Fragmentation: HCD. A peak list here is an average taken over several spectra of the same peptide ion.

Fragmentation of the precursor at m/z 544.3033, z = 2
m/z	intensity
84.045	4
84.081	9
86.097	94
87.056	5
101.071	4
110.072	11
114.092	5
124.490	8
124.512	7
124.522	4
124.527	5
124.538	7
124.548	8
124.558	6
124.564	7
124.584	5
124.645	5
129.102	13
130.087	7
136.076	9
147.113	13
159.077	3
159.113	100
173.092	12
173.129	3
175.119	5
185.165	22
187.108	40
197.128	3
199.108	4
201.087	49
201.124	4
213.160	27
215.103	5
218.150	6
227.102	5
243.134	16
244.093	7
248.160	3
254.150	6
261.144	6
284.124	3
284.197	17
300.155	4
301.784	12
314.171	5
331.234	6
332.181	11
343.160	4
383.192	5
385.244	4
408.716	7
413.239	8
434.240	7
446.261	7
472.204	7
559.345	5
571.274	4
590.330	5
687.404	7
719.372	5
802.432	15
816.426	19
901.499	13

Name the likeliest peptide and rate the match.
SVVDQLDIAK (0.99)

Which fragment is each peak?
{"y1": 147.11, "y2": 218.15, "y3": 331.23, "y4": 446.26, "y5": 559.35, "y6": 687.40, "y7": 802.43, "y8": 901.50, "b2": 187.11, "y1-H2O": 129.10, "y1-NH3": 130.09, "y2-NH3": 201.12, "b4-H2O": 383.19, "a2": 159.11, "internal-VD": 215.10, "internal-DQ": 244.09, "internal-DIA": 300.16, "internal-VVD": 314.17, "internal-VDQ": 343.16, "internal-LDIA": 413.24, "internal-DQLD": 472.20, "Q-NH3 immonium": 84.05, "K-NH3 immonium": 84.08, "L/I immonium": 86.10, "Q immonium": 101.07}